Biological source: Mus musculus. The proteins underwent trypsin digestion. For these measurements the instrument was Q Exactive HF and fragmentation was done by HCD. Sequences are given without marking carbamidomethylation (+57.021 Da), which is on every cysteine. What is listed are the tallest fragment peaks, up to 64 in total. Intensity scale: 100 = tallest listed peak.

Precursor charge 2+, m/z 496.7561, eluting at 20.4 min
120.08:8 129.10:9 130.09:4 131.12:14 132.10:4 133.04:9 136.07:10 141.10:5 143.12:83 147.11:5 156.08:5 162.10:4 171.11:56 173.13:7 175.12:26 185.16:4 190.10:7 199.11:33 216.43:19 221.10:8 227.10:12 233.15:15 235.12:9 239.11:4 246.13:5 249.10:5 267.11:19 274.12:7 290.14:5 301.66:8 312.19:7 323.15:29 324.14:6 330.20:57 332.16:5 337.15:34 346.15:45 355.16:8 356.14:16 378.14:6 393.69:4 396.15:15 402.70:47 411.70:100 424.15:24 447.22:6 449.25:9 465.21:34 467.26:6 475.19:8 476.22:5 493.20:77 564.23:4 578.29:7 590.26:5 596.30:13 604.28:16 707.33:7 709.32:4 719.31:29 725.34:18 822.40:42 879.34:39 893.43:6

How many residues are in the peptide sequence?
9 residues.

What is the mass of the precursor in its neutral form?
Computed: 991.498 Da. Method: (m/z − 1.00728) × 2.

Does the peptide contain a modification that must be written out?
No, nothing to report.

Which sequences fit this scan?
VAPEEHPTL
Estimated probability: 99%

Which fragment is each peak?
mz,ion
411.70,y(7)(2+)
143.12,a(2)
493.20,int PEEH
330.20,y(3)
171.11,b(2)
402.70,y(7)-H2O(2+)
822.40,y(7)
465.21,int EHPT
199.11,int PT
323.15,b(6)-H2O(2+)
267.11,int EH
725.34,y(6)
356.14,int PEE
233.15,y(2)
396.15,int EEH
596.30,y(5)
227.10,int PE
235.12,int HP
449.25,y(4)-H2O
578.29,y(5)-H2O
707.33,y(6)-H2O
312.19,y(3)-H2O
467.26,y(4)
447.22,y(8)(2+)
378.14,int EEH-H2O
893.43,y(8)
249.10,int EH-H2O
332.16,b(6)(2+)
590.26,int PEEHP
132.10,y(1)
239.11,int EH-CO

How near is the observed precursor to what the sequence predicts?
The error is +0.2 ppm, given a calculated m/z of 496.7560.

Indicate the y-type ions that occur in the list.
y1, y2, y3, y4, y5, y6, y7 and y8.

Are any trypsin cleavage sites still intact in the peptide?
It has none.